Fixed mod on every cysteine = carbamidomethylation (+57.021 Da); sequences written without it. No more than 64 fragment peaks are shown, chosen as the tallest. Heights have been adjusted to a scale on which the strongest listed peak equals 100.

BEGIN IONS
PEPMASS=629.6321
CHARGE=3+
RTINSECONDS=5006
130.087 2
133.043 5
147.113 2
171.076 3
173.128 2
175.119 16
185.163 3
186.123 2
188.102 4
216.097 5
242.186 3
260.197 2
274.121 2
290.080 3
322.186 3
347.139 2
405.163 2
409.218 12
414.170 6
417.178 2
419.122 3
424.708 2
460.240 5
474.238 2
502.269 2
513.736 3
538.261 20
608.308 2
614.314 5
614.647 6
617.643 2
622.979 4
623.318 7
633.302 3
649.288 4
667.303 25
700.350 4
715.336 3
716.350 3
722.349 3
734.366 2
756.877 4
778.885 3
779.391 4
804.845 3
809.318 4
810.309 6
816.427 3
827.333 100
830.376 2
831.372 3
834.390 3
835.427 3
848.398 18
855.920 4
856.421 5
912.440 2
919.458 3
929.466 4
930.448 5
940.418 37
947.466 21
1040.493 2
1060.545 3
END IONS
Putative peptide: LKEMMTNVICEESFR
Confidence: very high, 99%
Monoisotopic mass: 1885.8736 Da
Error: +0.4 ppm
Bond coverage: 11 of 14
Residues whose order the peaks leave open: L1-K2, E3-M4, T6-N7
What each peak is: 133.043 is immonium C(cam), 175.119 is y1, 188.102 is int(TN-CO), 216.097 is int(TN), 242.186 is b2, 274.121 is int(IC), 290.080 is int(CE), 322.186 is y2, 347.139 is int(MTN), 405.163 is y6-H2O²⁺, 409.218 is y3, 414.170 is y6²⁺, 419.122 is int(CEE), 474.238 is b8²⁺, 502.269 is b4, 538.261 is y4, 633.302 is b5, 649.288 is y5-H2O, 667.303 is y5, 716.350 is b6-H2O, 809.318 is y6-H2O, 810.309 is y6-NH3, 827.333 is y6, 831.372 is b7-NH3, 848.398 is b7, 930.448 is b8-NH3, 940.418 is y7, 947.466 is b8, 1060.545 is b9

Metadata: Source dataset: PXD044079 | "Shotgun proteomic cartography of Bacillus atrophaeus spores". Origin (species): Bacillus atrophaeus ATCC 9372. Sample details: strain: ATCC 9372; material: spores; extract: SDS-PAGE single band, trypsin digest. The digest was prepared with trypsin. The instrument was Q Exactive HF.